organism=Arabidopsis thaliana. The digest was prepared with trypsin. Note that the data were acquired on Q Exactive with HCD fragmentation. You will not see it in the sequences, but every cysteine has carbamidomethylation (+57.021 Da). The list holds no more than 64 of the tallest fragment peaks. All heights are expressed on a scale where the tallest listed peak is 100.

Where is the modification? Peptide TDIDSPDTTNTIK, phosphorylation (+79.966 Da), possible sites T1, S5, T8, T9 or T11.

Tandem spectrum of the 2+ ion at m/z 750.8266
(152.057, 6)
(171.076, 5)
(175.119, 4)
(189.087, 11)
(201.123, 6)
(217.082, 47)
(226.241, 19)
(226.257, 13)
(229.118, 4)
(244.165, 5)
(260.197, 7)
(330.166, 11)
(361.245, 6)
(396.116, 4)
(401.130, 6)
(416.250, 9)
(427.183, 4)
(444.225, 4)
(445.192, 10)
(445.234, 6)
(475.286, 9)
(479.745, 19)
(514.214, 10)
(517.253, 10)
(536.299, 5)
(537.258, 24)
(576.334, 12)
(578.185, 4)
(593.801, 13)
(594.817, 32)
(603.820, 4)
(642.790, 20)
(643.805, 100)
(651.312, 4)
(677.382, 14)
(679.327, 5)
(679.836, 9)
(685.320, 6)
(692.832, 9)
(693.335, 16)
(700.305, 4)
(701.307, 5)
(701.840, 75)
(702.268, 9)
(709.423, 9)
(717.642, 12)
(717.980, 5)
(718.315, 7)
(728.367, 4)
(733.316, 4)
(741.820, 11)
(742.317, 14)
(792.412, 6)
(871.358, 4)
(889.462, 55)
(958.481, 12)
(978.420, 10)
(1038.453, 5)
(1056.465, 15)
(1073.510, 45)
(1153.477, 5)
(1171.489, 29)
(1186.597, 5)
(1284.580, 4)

It is on S5, making the peptide TDIDS(ph)PDTTNTIK. The evidence from y6 at 677.382, y7 at 792.412 and y8 at 889.462 fits S5 and not T8. b2 at 217.082, y11^2 at 642.790 and y10 at 1171.489 can be matched with the modification on S5, but not with it on T1. The signal assigned to y5 at 576.334, y6 at 677.382 and y8 at 889.462 is compatible with S5 and not with T9.

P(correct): 99%
Ion assignments: 189.09 a2, 201.12 internal DI-CO, 217.08 b2, 229.12 internal DI, 260.20 y2, 330.17 b3, 361.25 y3, 396.12 internal IDS(ph), 427.18 b4-H2O, 445.19 b4, 445.23 y8^2, 475.29 y4, 479.75 y9-H3PO4^2, 514.21 b5-H3PO4, 537.26 y10-H3PO4^2, 576.33 y5, 593.80 y11-H3PO4^2, 642.79 y11^2, 651.31 y12-H3PO4^2, 677.38 y6, 700.31 y12^2, 701.84 prec-H3PO4^2, 741.82 prec-H2O^2, 742.32 prec-NH3^2, 792.41 y7, 889.46 y8, 958.48 y9-H3PO4, 1038.45 y9-H2O, 1056.47 y9, 1073.51 y10-H3PO4, 1153.48 y10-H2O, 1171.49 y10, 1186.60 y11-H3PO4, 1284.58 y11